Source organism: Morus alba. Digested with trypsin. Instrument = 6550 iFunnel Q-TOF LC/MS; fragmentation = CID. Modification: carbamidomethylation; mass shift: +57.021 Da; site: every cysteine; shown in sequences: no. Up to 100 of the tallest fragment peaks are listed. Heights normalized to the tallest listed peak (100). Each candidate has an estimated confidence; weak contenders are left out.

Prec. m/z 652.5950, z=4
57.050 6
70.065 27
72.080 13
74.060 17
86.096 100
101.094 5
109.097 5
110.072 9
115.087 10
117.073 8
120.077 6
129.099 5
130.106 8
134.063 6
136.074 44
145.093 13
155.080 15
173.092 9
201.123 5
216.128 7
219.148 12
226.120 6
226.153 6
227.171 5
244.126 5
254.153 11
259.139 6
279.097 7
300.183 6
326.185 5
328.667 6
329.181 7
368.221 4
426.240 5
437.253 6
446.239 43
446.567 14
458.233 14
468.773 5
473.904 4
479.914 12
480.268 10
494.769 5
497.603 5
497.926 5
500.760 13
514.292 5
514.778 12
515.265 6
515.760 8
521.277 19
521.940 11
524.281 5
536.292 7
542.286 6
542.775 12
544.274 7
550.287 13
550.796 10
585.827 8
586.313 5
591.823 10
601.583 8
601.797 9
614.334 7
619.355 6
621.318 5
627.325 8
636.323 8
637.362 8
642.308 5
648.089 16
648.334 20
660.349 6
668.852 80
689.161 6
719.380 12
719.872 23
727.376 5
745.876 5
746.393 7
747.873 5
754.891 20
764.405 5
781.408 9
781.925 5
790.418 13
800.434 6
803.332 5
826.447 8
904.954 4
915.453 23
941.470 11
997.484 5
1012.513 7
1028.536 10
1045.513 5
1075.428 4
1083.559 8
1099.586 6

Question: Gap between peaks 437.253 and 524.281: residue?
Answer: The step is 87.028; serine (S) has residue mass 87.032 and matches it.

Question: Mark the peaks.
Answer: 727.376: y6; 826.447: y7 +V; 941.470: y8 +D; 1012.513: y9 +A; 1083.559: y10 +A; 542.286: y10++; 591.823: y11++ +V; 668.852: y13++ +PG; 446.239: y13+++; 719.380: y14++ +T; 479.914: y14+++; 754.891: y15++ +A; 790.418: y16++ +A; 437.253: b4; 524.281: b5 +S; 637.362: b6 +L; 800.434: b7 +Y; 915.453: b8 +D; 458.233: b8++; 1028.536: b9 +I; 514.778: b9++; 1099.586: b10 +A; 550.287: b10++; 636.323: b12++ +AT; 259.139: y2-NH3; 660.349: y13-NH3++; 745.876: y15-H2O++; 746.393: y15-NH3++; 781.408: y16-H2O++; 619.355: b6-H2O; 627.325: b12-H2O++; 648.089: parent-H2O++++; 648.334: parent-NH3++++; 155.080: PG internal; 173.092: AT internal; 201.123: LS internal; 226.120: AAT-H2O internal; 244.126: AAT internal; 279.097: YD internal; 329.181: INT internal; 70.065: P immonium; 72.080: V immonium; 74.060: T immonium; 86.096: L/I immonium; 110.072: H immonium; 136.074: Y immonium

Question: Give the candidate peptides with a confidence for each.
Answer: VSHLSLYDIAATPGVAADVSHINTR [99%]

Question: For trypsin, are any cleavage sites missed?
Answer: There are none.

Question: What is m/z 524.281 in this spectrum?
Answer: m/z 524.281 represents b5, namely the first 5 residues (VSHLS), charge 1+.